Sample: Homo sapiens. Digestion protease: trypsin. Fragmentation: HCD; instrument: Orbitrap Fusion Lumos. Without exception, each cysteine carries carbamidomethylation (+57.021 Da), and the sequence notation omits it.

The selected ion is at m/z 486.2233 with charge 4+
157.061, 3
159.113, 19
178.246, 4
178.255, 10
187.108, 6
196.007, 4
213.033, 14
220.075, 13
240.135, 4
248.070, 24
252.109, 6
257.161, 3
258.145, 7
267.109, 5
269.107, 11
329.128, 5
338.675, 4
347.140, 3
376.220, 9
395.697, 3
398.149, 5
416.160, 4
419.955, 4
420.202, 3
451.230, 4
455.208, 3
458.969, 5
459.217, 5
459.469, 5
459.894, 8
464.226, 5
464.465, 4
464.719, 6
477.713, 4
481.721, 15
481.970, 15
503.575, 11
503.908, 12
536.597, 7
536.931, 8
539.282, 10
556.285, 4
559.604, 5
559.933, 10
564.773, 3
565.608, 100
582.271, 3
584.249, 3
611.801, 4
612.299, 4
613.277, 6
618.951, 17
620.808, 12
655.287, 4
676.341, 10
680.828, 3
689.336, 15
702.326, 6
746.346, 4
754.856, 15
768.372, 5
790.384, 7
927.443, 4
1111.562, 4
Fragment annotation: [(376.220, "y3 +TQK"), (539.282, "y4 +Y"), (676.341, "y5 +H"), (338.675, "y5^2"), (790.384, "y6 +N"), (395.697, "y6^2"), (927.443, "y7 +H"), (464.226, "y7^2"), (1111.562, "y9 +AL"), (556.285, "y9^2"), (620.808, "y10^2 +E"), (689.336, "y11^2 +H"), (459.894, "y11^3"), (754.856, "y12^2 +M"), (503.575, "y12^3"), (536.597, "y13^3 +V"), (565.608, "y14^3 +S"), (618.951, "y15^3 +C"), (464.465, "y15^4"), (248.070, "b2 +SC"), (416.160, "b7^2"), (257.161, "y2-H2O"), (258.145, "y2-NH3"), (611.801, "y10-H2O^2"), (612.299, "y10-NH3^2"), (680.828, "y11-NH3^2"), (746.346, "y12-NH3^2"), (220.075, "a2"), (481.721, "p-H2O^4"), (481.970, "p-NH3^4"), (159.113, "int(SV-CO)"), (187.108, "int(SV)"), (252.109, "int(HN)"), (267.109, "int(HE)"), (269.107, "int(MH)"), (329.128, "int(CSV-H2O)"), (347.140, "int(CSV)"), (398.149, "int(MHE)"), (451.230, "int(HEAL)"), (455.208, "int(SVMH)"), (464.719, "y15^4 isotope"), (503.908, "y12^3 isotope"), (536.931, "y13^3 isotope")]
ID: SCSVMHEALHNHYTQK [99%]
Mods: only the fixed ones
Formula: C81H124N26O26S2
Monoisotopic mass: 1940.8622 Da
Matched intensity: 79%
Cleavages seen: 12 of 15
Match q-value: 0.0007